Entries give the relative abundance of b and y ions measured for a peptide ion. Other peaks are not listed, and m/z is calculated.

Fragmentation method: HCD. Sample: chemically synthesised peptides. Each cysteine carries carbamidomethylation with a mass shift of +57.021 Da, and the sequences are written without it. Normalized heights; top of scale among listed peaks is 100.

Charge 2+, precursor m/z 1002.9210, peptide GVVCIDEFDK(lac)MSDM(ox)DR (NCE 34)
  157.0972 : 47 (b2)
  175.1190 : 100 (y1)
  256.1656 : 37 (b3)
  437.1813 : 23 (y3)
  552.2083 : 10 (y4)
  639.2403 : 35 (y5)
  770.2808 : 26 (y6)
  970.3969 : 33 (y7)
  1085.4238 : 24 (y8)
  1232.4922 : 36 (y9)
  1361.5348 : 23 (y10)
  1476.5618 : 54 (y11)
  1589.6458 : 27 (y12)

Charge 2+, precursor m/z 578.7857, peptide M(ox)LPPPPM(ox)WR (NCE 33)
  175.1190 : 29 (y1)
  261.1267 : 11 (b2)
  303.1469 : 4 (y4^2)
  351.6732 : 47 (y5^2)
  358.1795 : 9 (b3)
  400.1996 : 87 (y6^2)
  448.7260 : 100 (y7^2)
  505.2680 : 3 (y8^2)
  605.2864 : 12 (y4)
  702.3392 : 55 (y5)
  799.3920 : 43 (y6)
  896.4447 : 66 (y7)

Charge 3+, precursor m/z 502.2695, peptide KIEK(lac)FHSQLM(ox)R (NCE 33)
  175.1190 : 38 (y1)
  242.1863 : 10 (b2)
  322.1544 : 10 (y2)
  394.1976 : 34 (y6^2)
  428.2398 : 12 (b6^2)
  435.2384 : 19 (y3)
  467.7318 : 17 (y7^2)
  471.7558 : 8 (b7^2)
  535.7851 : 70 (b8^2)
  563.2970 : 22 (y4)
  567.7899 : 46 (y8^2)
  571.3450 : 6 (b4)
  632.3112 : 100 (y9^2)
  650.3290 : 97 (y5)
  688.8532 : 92 (y10^2)
  718.4134 : 14 (b5)
  787.3879 : 51 (y6)
  855.4723 : 4 (b6)
  934.4564 : 39 (y7)
  1070.5629 : 16 (b8)
  1134.5724 : 9 (y8)